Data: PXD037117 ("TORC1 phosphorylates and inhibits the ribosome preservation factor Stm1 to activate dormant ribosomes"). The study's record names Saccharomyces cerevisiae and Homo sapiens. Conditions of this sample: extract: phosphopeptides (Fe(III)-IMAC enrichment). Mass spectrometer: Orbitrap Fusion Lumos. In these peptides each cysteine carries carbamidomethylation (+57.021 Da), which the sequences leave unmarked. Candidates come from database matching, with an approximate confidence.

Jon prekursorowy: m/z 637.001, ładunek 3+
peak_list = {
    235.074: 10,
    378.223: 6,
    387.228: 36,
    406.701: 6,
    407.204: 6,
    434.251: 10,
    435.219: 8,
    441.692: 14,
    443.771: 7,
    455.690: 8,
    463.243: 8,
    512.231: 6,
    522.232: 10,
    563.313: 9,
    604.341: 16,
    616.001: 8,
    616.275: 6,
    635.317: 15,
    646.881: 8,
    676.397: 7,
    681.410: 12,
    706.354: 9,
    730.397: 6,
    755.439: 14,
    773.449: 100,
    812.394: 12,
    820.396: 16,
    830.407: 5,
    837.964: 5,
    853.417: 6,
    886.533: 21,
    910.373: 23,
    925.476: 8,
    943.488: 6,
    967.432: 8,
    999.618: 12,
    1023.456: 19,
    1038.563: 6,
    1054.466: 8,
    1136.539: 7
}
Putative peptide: SM[+15.9949]SKPS[+79.9663]PVLLPLKSNSK
Probability correct: 0.99
PTMs: oxidation on M2 and phosphorylation on S6 | Molecular formula: C80H142N21O28PS | Monoisotopic mass: 1907.9792 Da | Order taken from the database: S1-M2, S3-K4, P5-V8, S14-K17
Fragment assignments: 235.07 b2 | 378.22 y7-H2O 2+ | 387.23 y7 2+ | 406.70 b8-H3PO4 2+ | 407.20 b8-H3PO4 2+ M+1 | 435.22 y4 | 443.77 y8 2+ | 455.69 b8 2+ | 463.24 b9-H3PO4 2+ | 512.23 b9 2+ | 563.31 y5 | 604.34 precursor-H3PO4 3+ | 616.28 b6-H3PO4 | 676.40 y6 | 681.41 y13-H3PO4 2+ | 730.40 y13 2+ | 755.44 y7-H2O | 773.45 y7 | 812.39 b8-H3PO4 | 837.96 y15 2+ | 886.53 y8 | 910.37 b8 | 925.48 b9-H3PO4 | 999.62 y9 | 1023.46 b9 | 1038.56 b10-H3PO4 | 1136.54 b10